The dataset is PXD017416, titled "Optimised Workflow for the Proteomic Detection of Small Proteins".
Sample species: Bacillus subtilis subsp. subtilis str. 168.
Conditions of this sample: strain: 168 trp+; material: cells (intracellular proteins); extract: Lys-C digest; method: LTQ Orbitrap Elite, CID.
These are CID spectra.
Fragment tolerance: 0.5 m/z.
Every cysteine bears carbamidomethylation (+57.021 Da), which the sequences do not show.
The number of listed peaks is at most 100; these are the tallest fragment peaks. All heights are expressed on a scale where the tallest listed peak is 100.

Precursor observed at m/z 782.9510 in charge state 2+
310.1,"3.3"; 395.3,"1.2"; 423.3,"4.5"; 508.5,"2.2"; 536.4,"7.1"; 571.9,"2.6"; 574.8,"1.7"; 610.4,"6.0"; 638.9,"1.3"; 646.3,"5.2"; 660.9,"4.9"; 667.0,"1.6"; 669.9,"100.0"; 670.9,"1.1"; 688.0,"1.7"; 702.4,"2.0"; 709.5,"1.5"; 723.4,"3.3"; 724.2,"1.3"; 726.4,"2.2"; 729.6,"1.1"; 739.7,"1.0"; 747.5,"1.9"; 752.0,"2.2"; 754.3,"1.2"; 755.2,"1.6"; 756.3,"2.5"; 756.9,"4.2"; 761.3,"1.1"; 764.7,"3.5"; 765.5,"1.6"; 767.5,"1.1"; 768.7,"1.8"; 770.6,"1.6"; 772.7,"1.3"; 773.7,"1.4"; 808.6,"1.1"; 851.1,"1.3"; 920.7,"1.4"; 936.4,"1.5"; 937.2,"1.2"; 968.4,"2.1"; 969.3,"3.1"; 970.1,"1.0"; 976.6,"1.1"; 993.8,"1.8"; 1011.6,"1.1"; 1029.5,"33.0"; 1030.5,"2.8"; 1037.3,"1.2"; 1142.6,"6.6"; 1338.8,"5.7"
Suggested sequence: ILPVLPDDLIERAT
Match probability: 0.99
PTMs: none
Elemental formula: C71H121N17O22
Matched intensity: 70%
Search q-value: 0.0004
Taxon: Bacillus subtilis
Measured neutral mass: 1563.887 Da
Order taken from the database: P3-V4, P6-A13
Matched peaks: b4 = 423.3 | a5 = 508.5 | b5 = 536.4 | y10++ = 571.9 | y12-H2O++ = 660.9 | y12++ = 669.9 | b13++ = 723.4 | y13++ = 726.4 | y9 = 1029.5 | y9 isotope = 1030.5 | y10 = 1142.6 | y12 = 1338.8